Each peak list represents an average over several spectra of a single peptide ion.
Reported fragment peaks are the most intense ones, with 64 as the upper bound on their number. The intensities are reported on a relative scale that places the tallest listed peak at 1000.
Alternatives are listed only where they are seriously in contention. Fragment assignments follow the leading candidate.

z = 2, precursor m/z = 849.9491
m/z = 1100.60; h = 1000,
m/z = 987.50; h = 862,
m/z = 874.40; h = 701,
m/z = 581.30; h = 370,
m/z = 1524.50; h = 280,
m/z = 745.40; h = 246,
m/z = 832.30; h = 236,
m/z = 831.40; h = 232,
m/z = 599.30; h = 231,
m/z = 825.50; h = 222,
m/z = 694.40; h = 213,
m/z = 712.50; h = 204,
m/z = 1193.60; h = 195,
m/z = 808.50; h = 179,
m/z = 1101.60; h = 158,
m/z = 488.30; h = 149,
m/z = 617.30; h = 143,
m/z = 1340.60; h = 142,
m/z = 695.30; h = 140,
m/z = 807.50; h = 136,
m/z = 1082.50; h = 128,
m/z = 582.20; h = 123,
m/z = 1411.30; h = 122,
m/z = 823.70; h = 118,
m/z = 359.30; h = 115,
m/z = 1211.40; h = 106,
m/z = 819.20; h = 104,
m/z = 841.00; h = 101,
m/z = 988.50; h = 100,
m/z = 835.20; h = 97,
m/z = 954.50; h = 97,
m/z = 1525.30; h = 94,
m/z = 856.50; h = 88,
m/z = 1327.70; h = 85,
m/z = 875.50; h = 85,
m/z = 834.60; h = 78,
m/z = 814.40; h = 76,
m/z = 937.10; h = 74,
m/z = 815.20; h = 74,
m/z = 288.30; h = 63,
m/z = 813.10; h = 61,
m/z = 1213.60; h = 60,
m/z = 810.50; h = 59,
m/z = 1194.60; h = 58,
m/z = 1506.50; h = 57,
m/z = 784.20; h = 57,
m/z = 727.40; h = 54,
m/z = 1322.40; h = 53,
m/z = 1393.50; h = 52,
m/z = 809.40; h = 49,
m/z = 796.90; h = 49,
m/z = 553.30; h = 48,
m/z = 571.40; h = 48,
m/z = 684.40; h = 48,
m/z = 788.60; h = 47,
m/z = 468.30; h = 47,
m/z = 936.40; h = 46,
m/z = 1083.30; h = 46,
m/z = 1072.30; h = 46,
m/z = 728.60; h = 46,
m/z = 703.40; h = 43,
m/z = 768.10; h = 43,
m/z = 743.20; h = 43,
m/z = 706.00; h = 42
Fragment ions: y2 288.30, y3 359.30, y4 488.30, y5 617.30, y6 745.40, y7 874.40, y8 987.50, y9 1100.60, y10 1213.60, y11 1327.70, b5 599.30, b6 712.50, b7 825.50, b8 954.50, b9 1082.50, b11 1340.60, y6-H2O 727.40, y7-H2O 856.50, b4-H2O 468.30, b5-H2O 581.30, b6-H2O 694.40, b7-H2O 807.50, b7-NH3 808.50, b8-H2O 936.40, b10-H2O 1193.60, a5 571.40, a6 684.40, prec-H2O^2+ 841.00, b7-NH3 iso1 809.40, y7 iso1 875.50, y8 iso1 988.50, b9 iso1 1083.30, y9 iso1 1101.60
Hits:
1. ELENIIIEQEEALR, 0.99
Calculated monoisotopic mass: 1697.8836 Da
Intensity explained: 70%
Bond coverage: 10 of 13
Protein's organism: Schizosaccharomyces pombe
Order taken from the database: E1-E3, L13-R14

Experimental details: This one is from Schizosaccharomyces pombe. Fragmentation = CID. The fragment scans are low resolution (about ±0.5 m/z).